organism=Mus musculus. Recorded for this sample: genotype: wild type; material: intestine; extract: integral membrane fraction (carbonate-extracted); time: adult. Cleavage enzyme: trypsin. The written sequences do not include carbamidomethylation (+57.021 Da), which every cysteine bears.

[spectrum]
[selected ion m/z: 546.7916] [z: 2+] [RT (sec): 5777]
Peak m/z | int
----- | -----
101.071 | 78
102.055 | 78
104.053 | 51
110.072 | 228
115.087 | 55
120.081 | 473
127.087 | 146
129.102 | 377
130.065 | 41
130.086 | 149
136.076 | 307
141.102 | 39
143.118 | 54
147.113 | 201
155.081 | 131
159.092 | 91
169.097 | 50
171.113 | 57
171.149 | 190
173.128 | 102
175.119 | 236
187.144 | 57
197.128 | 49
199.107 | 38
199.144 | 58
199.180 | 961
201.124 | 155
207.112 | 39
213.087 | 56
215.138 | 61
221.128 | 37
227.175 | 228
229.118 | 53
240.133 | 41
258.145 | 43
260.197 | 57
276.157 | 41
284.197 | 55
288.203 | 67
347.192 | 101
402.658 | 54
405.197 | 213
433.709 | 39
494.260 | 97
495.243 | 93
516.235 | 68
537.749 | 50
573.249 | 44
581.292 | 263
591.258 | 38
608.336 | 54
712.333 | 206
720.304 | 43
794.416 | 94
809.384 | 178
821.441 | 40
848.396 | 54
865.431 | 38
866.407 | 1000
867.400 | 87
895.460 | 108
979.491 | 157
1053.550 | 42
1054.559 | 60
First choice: LLGPMSFAEK
Confidence: 99%
PTMs: none; Explained intensity: 63%; Bonds covered: 9 of 9; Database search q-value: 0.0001; Taxon: Mus musculus; Neutral mass: 1091.569 Da; Residues whose order the peaks leave open: none
Assigned peaks:
102.06,immonium E
104.05,immonium M
120.08,immonium F
127.09,internal GP-CO
129.10,y1-H2O
130.09,y1-NH3
143.12,internal LG-CO
147.11,y1
155.08,internal GP
171.11,internal LG
199.18,a2
227.18,b2
258.15,y2-H2O
276.16,y2
284.20,b3
347.19,y3
405.20,y7 2+
433.71,y8 2+
494.26,y4
581.29,y5
712.33,y6
809.38,y7
848.40,y8-H2O
866.41,y8
979.49,y9